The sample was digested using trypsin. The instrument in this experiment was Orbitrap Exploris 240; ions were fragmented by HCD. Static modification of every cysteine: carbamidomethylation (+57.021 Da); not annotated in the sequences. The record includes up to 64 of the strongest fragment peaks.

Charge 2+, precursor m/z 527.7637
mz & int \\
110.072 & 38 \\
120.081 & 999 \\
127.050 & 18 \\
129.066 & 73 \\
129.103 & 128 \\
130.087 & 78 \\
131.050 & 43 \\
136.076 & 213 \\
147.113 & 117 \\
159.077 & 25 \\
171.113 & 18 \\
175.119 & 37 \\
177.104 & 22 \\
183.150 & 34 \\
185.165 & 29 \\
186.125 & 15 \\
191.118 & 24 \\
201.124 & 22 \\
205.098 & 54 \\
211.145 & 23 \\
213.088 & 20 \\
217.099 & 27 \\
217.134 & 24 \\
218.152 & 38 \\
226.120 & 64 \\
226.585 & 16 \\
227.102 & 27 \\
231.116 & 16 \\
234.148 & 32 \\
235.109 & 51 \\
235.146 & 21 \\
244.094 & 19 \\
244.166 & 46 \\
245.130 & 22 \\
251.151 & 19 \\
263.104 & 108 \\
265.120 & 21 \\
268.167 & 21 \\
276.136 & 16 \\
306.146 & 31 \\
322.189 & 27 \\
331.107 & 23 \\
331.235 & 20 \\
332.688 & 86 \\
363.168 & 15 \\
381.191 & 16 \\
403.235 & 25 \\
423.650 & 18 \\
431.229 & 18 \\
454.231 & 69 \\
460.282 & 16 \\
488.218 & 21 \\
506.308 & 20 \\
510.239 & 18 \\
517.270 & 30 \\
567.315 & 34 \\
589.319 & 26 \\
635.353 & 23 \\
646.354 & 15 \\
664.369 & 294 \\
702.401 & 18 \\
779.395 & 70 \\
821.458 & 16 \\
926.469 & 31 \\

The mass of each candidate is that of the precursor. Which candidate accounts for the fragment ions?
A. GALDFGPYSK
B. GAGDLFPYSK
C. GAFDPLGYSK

Select C (GAFDPLGYSK). Ion matches (b and y): 4 for A, 4 for B and 11 for C.

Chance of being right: 0.99
Peak labels:
ion	m/z
y1	147.113
y2	234.148
y4	454.231
y5	567.315
y6	664.369
y6 2+	332.688
y7	779.395
y8	926.469
b2	129.066
b3	276.136
b5	488.218
y1-H2O	129.103
y1-NH3	130.087
y6-H2O	646.354
y7-H2O 2+	381.191
int(LG)	171.113
int(PL-CO)	183.150
int(PL)	211.145
int(DP)	213.088
int(FD-CO)	235.109
int(FD)	263.104
int(PLG)	268.167
int(PLGY)	431.229
immonium F	120.081
immonium Y	136.076